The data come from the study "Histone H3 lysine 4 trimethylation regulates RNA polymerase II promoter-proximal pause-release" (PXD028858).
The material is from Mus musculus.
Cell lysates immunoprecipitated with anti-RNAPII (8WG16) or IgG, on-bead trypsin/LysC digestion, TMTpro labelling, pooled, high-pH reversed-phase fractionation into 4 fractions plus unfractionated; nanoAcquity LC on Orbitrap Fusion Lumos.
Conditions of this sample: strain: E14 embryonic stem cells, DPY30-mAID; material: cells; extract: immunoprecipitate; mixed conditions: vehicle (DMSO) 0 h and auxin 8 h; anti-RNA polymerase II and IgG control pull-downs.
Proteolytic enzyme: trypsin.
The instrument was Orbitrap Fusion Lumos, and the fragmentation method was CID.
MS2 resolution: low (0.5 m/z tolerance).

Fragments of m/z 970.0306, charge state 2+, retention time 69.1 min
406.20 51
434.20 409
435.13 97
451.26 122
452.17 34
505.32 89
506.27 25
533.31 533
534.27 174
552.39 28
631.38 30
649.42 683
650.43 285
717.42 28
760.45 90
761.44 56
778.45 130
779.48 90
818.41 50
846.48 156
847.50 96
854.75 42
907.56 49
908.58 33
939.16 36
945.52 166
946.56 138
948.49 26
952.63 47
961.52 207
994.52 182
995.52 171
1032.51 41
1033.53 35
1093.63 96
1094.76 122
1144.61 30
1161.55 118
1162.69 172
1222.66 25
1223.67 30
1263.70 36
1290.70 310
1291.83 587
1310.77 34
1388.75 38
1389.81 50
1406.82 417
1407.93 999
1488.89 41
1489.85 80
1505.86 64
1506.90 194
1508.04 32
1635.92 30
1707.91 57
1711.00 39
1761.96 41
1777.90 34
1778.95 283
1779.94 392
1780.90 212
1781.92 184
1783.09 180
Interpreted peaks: y1 at 451.26 | y2 at 552.39 | y3 at 649.42 | y4 at 778.45 | y5 at 907.56 | y6 at 994.52 | y7 at 1093.63 | y8 at 1222.66 | y10 at 1406.82 | y11 at 1505.86 | b1 at 434.20 | b2 at 533.31 | b4 at 717.42 | b5 at 846.48 | b6 at 945.52 | b7 at 1032.51 | b8 at 1161.55 | b9 at 1290.70 | y3-H2O at 631.38 | y4-H2O at 760.45 | y10-H2O at 1388.75 | y10-NH3 at 1389.81 | b8-NH3 at 1144.61 | a1 at 406.20 | a2 at 505.32 | a5 at 818.41 | b1 iso1 at 435.13 | y1 iso1 at 452.17 | b2 iso1 at 534.27 | y3 iso1 at 650.43 | b5 iso1 at 847.50 | y5 iso1 at 908.58
Hits:
1. (tmtpro)-EVPSEVSEEPTK(tmtpro) - 0.99
Modified residues: a TMTpro tag on the N-terminus and a TMTpro tag on K12; Calculated mass: 1938.0443 Da; Precursor error: +1.2 ppm; Bonds covered: 10 of 11; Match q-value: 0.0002; Protein: Unconventional prefoldin RPB5 interactor (Uri1, Q3TLD5); Protein positions: 506-517; Taxon: Mus musculus; Precursor neutral mass: 1938.047 Da